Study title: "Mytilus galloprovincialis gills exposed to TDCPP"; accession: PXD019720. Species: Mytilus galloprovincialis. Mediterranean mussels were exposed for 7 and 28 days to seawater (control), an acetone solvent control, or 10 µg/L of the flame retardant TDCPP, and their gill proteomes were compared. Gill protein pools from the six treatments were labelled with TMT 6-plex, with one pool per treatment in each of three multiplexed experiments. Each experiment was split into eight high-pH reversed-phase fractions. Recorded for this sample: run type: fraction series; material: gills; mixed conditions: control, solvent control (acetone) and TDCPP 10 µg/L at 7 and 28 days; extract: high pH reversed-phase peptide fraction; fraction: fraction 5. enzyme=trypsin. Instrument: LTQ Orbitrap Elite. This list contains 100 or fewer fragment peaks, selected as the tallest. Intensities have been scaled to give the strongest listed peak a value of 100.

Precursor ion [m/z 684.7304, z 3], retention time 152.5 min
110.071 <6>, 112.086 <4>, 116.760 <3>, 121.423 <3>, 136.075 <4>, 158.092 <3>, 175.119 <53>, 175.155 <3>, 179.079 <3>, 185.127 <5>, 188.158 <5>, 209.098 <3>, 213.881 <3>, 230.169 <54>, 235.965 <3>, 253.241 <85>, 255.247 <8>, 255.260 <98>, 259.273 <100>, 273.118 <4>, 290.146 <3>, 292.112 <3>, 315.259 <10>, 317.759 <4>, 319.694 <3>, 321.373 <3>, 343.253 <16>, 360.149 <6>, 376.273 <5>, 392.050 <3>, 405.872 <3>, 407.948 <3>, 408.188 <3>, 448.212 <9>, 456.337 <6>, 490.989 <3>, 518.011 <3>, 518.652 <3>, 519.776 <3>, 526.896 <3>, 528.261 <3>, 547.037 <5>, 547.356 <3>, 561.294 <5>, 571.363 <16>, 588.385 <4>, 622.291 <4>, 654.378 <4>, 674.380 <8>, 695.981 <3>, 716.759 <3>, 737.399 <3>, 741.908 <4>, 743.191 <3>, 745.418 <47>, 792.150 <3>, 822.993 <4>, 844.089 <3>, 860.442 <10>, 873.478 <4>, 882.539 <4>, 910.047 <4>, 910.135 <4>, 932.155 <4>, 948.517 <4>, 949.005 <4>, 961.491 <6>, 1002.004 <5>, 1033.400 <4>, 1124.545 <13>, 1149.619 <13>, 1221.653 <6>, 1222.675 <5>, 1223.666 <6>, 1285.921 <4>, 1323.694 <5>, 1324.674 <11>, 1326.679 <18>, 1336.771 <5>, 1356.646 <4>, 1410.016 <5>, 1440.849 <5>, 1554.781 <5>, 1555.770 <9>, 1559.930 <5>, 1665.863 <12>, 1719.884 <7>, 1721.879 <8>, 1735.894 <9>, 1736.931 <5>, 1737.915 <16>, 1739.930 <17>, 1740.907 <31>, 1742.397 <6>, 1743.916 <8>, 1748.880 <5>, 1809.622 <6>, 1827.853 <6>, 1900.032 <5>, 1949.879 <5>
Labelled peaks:
  230.169 cleaved tag
  175.119 y1
  745.418 y7
  343.253 b1
  571.363 b3
  1124.545 y10
  860.442 y8
  315.259 a1
  448.212 y4
  674.380 y6
  961.491 y9
  456.337 b2
  360.149 y3-NH3
  561.294 y5
  136.075 imm. Y
  273.118 y2-NH3
  112.086 imm. R-NH3
  654.378 b7++
  737.399 int. DK[TMT6plex]YT
  290.146 y2
  158.092 y1-NH3
Proposed sequence: [TMT6plex]-LLDK[TMT6plex]YTDAIIASDR
ID confidence: 99%
Chemical formula: C86[13C]8H156N20[15N]2O28
Calculated monoisotopic mass: 2051.1669 Da
Share of listed intensity explained: 29%
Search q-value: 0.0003
Observed mass: 2051.169 Da
Residues the ladder does not order: A11-S12